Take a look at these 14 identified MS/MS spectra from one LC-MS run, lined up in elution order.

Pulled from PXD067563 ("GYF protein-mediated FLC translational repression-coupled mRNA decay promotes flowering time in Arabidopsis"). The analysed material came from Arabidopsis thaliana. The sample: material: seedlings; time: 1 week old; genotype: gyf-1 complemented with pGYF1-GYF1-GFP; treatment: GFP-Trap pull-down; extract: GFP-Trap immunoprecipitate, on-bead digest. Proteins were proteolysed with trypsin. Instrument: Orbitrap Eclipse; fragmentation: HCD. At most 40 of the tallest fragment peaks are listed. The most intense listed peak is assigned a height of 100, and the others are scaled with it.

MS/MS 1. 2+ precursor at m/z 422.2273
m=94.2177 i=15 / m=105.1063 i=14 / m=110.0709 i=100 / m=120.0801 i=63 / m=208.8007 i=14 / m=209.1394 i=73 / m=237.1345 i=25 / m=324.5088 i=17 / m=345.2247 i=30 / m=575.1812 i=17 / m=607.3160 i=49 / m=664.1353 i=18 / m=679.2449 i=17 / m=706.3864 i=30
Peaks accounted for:
345.2247 y3 +GLR
607.3160 y5 +FD
706.3864 y6 +V
237.1345 b2 +HV
209.1394 a2
110.0709 Imm-H
120.0801 Imm-F
Peptide: HVFDGLR (prob. 90%)
Chemical formula: C38H58N12O10; Precursor error: +0.2 ppm

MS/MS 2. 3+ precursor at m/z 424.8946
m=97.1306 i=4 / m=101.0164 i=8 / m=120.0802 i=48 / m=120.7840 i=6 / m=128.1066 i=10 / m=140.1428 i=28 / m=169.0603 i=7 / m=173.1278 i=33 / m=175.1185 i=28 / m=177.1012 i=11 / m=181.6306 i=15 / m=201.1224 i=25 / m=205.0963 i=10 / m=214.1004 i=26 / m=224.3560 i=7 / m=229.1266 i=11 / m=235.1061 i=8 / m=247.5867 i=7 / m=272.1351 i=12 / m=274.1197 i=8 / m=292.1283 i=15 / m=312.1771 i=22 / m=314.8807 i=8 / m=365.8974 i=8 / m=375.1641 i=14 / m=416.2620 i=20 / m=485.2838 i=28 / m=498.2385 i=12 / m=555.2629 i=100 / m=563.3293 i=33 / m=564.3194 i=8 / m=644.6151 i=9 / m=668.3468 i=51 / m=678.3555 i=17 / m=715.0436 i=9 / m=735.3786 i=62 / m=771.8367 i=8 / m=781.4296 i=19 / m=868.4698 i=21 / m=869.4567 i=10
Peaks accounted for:
175.1185 y1 +R
312.1771 y2 +H
498.2385 y4 +GE
555.2629 y5 +G
668.3468 y6 +I
781.4296 y7 +I
868.4698 y8 +S
201.1224 b2 +VT
173.1278 a2
177.1012 internal GF-CO
205.0963 internal GF
235.1061 internal FS
274.1197 internal GFS-H2O
292.1283 internal GFS
120.0802 Imm-F
Peptide: VTGFSIIGGEHR (prob. 99%)
Chemical formula: C56H89N17O17; Precursor error: -0.2 ppm

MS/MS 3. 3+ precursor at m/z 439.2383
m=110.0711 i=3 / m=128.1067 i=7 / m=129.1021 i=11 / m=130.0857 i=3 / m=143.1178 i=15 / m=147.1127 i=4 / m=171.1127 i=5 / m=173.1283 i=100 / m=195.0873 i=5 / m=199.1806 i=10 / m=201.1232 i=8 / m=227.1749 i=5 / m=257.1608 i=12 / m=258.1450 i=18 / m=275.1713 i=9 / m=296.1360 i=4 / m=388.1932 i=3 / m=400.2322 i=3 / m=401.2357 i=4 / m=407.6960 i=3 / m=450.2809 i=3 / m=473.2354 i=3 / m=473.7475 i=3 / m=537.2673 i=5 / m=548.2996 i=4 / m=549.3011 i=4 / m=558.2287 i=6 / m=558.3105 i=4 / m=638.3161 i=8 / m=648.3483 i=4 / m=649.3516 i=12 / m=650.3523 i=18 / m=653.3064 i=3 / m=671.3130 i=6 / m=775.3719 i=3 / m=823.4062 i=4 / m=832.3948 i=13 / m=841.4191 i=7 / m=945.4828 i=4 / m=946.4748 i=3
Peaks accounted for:
147.1127 y1 +K
275.1713 y2 +Q
537.2673 y4 +FD
638.3161 y5 +T
775.3719 y6 +H
388.1932 y6^2
832.3948 y7 +G
945.4828 y8 +I
201.1232 b2 +SI
258.1450 b3 +G
129.1021 y1-H2O
130.0857 y1-NH3
257.1608 y2-H2O
407.6960 y7-H2O^2
173.1283 a2
143.1178 internal IG-CO
171.1127 internal IG
195.0873 internal GH
199.1806 internal LI-CO
227.1749 internal LI
296.1360 internal GHT
110.0711 Imm-H
Peptide: SIGLIGHTFDQK (prob. 99%)
Chemical formula: C59H94N16O18; Precursor error: -0.1 ppm

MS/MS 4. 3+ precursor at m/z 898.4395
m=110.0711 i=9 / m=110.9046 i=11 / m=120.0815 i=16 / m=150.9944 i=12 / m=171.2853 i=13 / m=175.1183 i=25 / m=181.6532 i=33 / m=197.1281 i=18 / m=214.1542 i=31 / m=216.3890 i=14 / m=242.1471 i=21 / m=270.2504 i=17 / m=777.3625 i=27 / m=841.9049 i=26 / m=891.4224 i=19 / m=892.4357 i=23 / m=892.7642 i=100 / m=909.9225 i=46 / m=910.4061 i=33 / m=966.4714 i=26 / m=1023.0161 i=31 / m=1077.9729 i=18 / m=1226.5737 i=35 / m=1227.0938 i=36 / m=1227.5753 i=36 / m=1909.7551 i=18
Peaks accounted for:
175.1183 y1 +R
777.3625 y14^2
909.9225 y16^2 +HQ
966.4714 y17^2 +L
1023.0161 y18^2 +L
1226.5737 y21^2 +FME
242.1471 b2 +QL
214.1542 a2
892.4357 precursor-H2O^3
892.7642 precursor-NH3^3
110.0711 Imm-H
120.0815 Imm-F
Peptide: QLFMELLHQRPGHQSAESPSMNR (prob. 90%)
Chemical formula: C114H181N37O35S2; Precursor error: +0.2 ppm

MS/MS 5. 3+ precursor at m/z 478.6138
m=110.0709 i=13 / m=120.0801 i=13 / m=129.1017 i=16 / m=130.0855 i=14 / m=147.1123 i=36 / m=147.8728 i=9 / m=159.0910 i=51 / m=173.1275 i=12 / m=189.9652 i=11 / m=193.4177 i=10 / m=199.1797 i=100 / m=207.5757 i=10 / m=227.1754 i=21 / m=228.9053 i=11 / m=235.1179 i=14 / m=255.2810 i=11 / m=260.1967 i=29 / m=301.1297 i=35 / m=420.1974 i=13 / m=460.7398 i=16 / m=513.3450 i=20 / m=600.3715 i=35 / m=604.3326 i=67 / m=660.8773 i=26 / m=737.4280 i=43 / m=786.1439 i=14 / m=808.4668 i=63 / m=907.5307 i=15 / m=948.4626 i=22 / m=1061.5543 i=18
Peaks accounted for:
147.1123 y1 +K
260.1967 y2 +I
513.3450 y5 +GPV
600.3715 y6 +S
737.4280 y7 +H
808.4668 y8 +A
907.5307 y9 +V
604.3326 y12^2 +GGW
660.8773 y13^2 +L
227.1754 b2 +LL
129.1017 y1-H2O
130.0855 y1-NH3
199.1797 a2
301.1297 internal GGW
110.0709 Imm-H
159.0910 Imm-W
Peptide: LLGGWVAHSGPVIK (prob. 99%)
Chemical formula: C68H108N18O16; Precursor error: +0.3 ppm

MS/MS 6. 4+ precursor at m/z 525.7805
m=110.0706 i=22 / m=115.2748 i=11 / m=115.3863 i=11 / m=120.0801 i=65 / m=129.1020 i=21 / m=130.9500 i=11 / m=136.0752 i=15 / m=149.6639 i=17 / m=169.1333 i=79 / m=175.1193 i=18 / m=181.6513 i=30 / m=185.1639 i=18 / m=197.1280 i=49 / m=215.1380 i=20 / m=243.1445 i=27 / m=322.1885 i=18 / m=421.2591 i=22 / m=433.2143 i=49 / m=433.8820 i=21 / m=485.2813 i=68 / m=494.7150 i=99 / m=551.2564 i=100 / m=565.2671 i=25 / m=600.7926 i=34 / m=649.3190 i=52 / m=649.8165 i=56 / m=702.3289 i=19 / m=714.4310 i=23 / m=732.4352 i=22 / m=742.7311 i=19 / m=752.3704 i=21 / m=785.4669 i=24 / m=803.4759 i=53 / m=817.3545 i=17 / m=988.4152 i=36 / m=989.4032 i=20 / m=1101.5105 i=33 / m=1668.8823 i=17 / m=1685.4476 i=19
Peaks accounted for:
175.1193 y1 +R
322.1885 y2 +F
565.2671 y4 +NE
702.3289 y5 +H
817.3545 y6 +D
988.4152 y8 +GN
494.7150 y8^2
1101.5105 y9 +L
551.2564 y9^2
600.7926 y10^2 +V
649.3190 y11^2 +P
433.2143 y11^3
421.2591 b4
732.4352 b7 +PLT
803.4759 b8 +A
714.4310 b7-H2O
785.4669 b8-H2O
169.1333 internal PV-CO
197.1280 internal PV
215.1380 internal LT
110.0706 Imm-H
120.0801 Imm-F
649.8165 y11^2+i
Peptide: LGIHPLTAPVLGNDHNEFR (prob. 99%)
Chemical formula: C94H146N28O27; Precursor error: +0.8 ppm

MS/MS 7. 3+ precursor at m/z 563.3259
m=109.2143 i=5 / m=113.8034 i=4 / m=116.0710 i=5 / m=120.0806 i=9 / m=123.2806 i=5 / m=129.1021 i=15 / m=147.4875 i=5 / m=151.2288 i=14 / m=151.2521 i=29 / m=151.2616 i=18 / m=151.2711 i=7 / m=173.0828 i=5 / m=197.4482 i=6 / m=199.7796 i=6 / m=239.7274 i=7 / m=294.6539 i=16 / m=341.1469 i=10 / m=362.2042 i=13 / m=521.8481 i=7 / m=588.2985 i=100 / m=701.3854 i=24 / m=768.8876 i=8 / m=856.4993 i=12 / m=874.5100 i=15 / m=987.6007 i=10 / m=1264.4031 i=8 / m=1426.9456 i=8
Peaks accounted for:
362.2042 y3 +NTK
588.2985 y5 +PE
294.6539 y5^2
701.3854 y6 +I
874.5100 b8
987.6007 b9 +I
129.1021 y1-H2O
116.0710 y2-NH3^2
856.4993 b8-H2O
341.1469 internal PEN
120.0806 Imm-F
Peptide: IFKPSLSTIIPENTK (prob. 90%)
Chemical formula: C78H130N18O23; Precursor error: +0.1 ppm

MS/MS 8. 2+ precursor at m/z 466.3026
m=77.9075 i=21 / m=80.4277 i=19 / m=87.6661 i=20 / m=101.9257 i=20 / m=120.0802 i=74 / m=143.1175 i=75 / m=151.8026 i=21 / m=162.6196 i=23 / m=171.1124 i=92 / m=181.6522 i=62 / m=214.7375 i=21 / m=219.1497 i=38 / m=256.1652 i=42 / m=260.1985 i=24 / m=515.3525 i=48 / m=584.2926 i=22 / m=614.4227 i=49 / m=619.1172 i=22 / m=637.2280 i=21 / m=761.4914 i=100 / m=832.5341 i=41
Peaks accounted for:
260.1985 y2 +LK
515.3525 y5 +GVV
614.4227 y6 +V
761.4914 y7 +F
832.5341 y8 +A
171.1124 b2 +VA
143.1175 a2
256.1652 internal VGV
120.0802 Imm-F
Peptide: VAFVGVVLK (prob. 99%)
Chemical formula: C46H78N10O10; Precursor error: +0.4 ppm

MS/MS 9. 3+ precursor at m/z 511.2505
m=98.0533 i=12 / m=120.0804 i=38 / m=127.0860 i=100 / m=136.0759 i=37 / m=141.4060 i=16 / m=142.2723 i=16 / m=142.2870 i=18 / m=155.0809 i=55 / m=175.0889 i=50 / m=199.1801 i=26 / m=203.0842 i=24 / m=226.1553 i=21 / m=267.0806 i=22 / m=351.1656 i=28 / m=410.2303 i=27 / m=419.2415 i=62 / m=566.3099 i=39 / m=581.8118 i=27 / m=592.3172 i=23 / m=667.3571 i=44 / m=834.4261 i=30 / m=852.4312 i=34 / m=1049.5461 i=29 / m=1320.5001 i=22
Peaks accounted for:
419.2415 y3 +FPR
566.3099 y4 +F
667.3571 y5 +T
852.4312 y7 +GQ
203.0842 b2 +AM
834.4261 y7-H2O
175.0889 a2
120.0804 Imm-F
136.0759 Imm-Y
Peptide: AMTGGYVGQTFFPR (prob. 90%)
Chemical formula: C70H102N18O19S; Precursor error: +0.5 ppm; Organism: Arabidopsis thaliana

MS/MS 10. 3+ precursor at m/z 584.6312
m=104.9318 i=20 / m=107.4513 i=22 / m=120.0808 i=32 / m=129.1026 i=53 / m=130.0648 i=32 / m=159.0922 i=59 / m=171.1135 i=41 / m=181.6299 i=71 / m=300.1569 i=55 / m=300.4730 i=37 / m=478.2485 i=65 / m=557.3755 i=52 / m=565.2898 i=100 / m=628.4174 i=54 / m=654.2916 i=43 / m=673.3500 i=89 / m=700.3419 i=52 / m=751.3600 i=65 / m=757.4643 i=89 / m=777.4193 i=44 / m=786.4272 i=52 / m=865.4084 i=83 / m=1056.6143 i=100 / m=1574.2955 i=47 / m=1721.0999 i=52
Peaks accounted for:
478.2485 y4
565.2898 y5 +S
751.3600 y6 +W
865.4084 y7 +N
673.3500 b6
786.4272 b7 +L
129.1026 y1-H2O
654.2916 y12-NH3^2
159.0922 Imm-W
Peptide: KWLGGMLTNWSTTEK (prob. 90%)
Chemical formula: C79H122N20O23S; Precursor error: +0.3 ppm; Organism: Arabidopsis thaliana

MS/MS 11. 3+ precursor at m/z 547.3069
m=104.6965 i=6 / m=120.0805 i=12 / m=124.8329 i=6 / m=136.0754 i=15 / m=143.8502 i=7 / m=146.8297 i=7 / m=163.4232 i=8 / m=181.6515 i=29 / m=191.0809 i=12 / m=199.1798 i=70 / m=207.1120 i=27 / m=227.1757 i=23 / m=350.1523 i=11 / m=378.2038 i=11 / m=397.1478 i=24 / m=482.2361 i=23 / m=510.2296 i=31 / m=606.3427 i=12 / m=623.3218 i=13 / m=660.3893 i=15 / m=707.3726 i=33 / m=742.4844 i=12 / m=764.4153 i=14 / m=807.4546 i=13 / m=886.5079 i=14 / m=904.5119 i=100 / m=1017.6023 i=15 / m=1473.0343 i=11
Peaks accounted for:
660.3893 y6
807.4546 y7 +F
904.5119 y8 +P
1017.6023 y9 +L
606.3427 y11^2 +GH
707.3726 y13^2 +SD
227.1757 b2 +IL
623.3218 b6
886.5079 y8-H2O
199.1798 a2
397.1478 internal SDGH
120.0805 Imm-F
Peptide: ILSDGHLPFIGLTEK (prob. 90%)
Chemical formula: C76H122N18O22; Precursor error: +0.5 ppm

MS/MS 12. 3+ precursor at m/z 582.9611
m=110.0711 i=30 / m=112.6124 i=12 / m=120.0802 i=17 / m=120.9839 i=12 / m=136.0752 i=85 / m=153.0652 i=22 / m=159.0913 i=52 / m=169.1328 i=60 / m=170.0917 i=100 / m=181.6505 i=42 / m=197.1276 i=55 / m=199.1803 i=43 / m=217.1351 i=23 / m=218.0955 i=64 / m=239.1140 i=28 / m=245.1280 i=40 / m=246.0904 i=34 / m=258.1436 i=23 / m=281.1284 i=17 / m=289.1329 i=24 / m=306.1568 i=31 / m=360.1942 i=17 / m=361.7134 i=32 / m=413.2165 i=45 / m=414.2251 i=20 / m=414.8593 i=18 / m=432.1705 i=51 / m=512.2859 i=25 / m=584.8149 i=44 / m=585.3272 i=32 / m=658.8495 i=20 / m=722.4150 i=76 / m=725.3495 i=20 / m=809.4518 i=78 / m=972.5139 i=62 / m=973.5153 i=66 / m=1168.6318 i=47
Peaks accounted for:
413.2165 y3 +HEK
512.2859 y4 +V
722.4150 y6 +PL
361.7134 y6^2
809.4518 y7 +S
972.5139 y8 +Y
1168.6318 y10 +PV
584.8149 y10^2
246.0904 b2 +NM
432.1705 b3 +W
258.1436 y2-H2O
218.0955 a2
169.1328 internal PV-CO
197.1276 internal PV
217.1351 internal FP-CO
245.1280 internal FP
360.1942 internal PVY
110.0711 Imm-H
120.0802 Imm-F
136.0752 Imm-Y
159.0913 Imm-W
973.5153 y8+i
Peptide: NMWFPVYSPLVHEK (prob. 99%)
Chemical formula: C84H119N19O20S; Precursor error: +0.9 ppm

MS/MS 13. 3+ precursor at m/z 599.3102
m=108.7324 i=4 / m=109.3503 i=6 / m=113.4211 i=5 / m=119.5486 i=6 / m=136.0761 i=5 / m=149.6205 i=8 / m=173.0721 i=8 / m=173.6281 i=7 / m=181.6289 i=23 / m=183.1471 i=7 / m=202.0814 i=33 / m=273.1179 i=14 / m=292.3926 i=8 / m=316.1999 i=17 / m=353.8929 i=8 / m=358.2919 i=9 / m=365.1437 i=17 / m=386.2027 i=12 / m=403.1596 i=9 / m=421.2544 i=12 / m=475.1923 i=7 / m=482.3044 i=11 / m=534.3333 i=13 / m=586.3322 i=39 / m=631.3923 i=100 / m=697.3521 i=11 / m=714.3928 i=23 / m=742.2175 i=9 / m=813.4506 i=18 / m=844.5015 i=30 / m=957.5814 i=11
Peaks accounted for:
421.2544 y3 +VFR
534.3333 y4 +I
631.3923 y5 +P
316.1999 y5^2
844.5015 y7 +NV
957.5814 y8 +I
202.0814 b2 +SN
365.1437 b3 +Y
136.0761 Imm-Y
Peptide: SNYMSAGQINVPIVFR (prob. 90%)
Chemical formula: C80H126N22O23S; Precursor error: +0.0 ppm

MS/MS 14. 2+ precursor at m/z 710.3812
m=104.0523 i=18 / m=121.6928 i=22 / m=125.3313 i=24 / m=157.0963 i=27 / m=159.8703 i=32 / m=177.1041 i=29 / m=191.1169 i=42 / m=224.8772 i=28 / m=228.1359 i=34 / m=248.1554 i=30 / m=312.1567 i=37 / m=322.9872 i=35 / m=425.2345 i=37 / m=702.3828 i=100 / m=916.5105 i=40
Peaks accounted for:
702.3828 y6
916.5105 y8 +TI
157.0963 b2 +GV
228.1359 b3 +A
312.1567 internal PVD
104.0523 Imm-M
Peptide: GVAFETIPVDLMK (prob. 90%)
Chemical formula: C65H106N14O19S; Precursor error: -0.1 ppm; Organism: Arabidopsis thaliana